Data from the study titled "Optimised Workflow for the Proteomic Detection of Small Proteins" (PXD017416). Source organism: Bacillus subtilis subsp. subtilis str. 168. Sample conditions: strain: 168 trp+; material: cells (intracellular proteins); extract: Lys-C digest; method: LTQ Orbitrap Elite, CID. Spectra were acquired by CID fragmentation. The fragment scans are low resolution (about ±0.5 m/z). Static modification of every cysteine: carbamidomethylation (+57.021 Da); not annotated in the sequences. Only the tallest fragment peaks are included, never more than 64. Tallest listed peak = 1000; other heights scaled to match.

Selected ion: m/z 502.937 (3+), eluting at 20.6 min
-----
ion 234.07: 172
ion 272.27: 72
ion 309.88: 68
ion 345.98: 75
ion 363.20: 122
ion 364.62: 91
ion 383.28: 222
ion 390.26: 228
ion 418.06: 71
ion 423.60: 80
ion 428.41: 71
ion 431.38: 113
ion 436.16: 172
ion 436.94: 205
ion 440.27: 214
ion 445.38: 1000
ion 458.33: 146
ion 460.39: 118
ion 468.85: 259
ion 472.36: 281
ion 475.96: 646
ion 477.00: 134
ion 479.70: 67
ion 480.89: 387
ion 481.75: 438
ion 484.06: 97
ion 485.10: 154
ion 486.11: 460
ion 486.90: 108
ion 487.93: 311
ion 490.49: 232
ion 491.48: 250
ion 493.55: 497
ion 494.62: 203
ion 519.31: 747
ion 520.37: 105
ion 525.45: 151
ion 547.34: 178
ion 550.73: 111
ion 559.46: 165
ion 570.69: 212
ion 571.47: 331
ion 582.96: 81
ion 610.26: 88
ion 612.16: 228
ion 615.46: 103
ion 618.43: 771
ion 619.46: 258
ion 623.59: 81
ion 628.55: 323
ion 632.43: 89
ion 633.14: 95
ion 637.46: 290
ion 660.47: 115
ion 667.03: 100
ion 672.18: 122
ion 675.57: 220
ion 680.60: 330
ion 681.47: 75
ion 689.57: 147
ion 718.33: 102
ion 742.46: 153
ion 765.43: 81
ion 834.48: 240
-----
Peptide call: TRSLLGNM(ox)VEGVSK [99%]
Mods: oxidation on M8
Chemical formula: C62H111N19O22S
Calculated monoisotopic mass: 1505.7872 Da
Matched intensity: 41%
Taxon: Bacillus subtilis
Measured neutral mass: 1505.789 Da
Termini: one end was not made by the enzyme
Fragment matches: 234.07 [y2], 390.26 [y4], 519.31 [y5], 618.43 [y6], 309.88 [y6^2+], 765.43 [y7], 383.28 [y7^2+], 468.85 [y9^2+], 525.45 [y10^2+], 458.33 [b4], 571.47 [b5], 628.55 [b6], 742.46 [b7], 445.38 [b8^2+], 559.46 [b10^2+], 637.46 [b12^2+], 440.27 [y8^2+ or b4-H2O], 520.37 [y5 iso1], 619.46 [y6 iso1]